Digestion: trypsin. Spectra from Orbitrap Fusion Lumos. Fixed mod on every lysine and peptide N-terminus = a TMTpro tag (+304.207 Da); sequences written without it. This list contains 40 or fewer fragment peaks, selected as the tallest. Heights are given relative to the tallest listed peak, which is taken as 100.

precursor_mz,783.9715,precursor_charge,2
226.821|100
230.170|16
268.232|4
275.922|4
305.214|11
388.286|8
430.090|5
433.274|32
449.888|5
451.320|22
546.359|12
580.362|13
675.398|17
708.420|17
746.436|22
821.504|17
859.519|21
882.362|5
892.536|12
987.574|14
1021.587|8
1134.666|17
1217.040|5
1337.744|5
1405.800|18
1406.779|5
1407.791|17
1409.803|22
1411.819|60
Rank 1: QIEALQQ(deam)K
Match confidence: confident
Chemical formula: C57[13C]14H121N13[15N]4O21
Mass error: +0.7 ppm
Cleavages seen: 7 of 7
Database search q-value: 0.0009
Order taken from the database: none
Peak labels: y1 (451.320) | y2 (580.362) | y3 (708.420) | y4 (821.504) | y5 (892.536) | y6 (1021.587) | y7 (1134.666) | b1 (433.274) | b2 (546.359) | b3 (675.398) | b4 (746.436) | b5 (859.519) | b6 (987.574) | intact tag (305.214)